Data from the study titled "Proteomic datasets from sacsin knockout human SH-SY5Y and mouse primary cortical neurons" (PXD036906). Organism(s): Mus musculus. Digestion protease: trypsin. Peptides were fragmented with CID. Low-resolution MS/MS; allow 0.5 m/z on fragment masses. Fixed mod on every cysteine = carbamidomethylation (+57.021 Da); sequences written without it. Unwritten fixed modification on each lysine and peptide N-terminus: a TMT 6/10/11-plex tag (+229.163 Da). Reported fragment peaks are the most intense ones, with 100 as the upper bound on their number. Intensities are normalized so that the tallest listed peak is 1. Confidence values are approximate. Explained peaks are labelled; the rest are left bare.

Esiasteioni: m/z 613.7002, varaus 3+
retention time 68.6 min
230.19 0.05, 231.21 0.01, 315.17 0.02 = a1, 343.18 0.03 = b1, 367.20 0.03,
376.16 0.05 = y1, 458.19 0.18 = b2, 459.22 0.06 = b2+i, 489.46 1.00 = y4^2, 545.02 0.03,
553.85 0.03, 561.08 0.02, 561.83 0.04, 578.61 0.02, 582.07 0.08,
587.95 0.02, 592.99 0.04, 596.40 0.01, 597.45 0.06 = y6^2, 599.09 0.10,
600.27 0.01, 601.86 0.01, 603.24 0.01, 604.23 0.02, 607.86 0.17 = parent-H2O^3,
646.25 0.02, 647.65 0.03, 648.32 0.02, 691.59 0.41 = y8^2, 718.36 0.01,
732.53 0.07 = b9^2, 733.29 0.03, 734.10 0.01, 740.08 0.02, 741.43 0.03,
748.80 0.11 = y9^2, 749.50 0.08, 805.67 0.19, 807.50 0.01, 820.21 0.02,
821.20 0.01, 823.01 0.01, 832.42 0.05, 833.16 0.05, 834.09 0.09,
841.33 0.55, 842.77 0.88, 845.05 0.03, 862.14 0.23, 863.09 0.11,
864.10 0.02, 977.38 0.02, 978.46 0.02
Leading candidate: LDSTSEPFKK
Estimated probability: 0.99
Mods: only the fixed ones | Elemental formula: C75[13C]12H142N15[15N]3O24 | Precursor mass error: +1.6 ppm | Backbone bonds with an ion: 5 of 9 | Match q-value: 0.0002 | From protein: TSC22 domain family protein 1 (Tsc22d1, P62500) | Organism: Mus musculus | Observed mass: 1838.079 Da | Order not shown by the fragments: S3-T4, S5-E6, P7-K9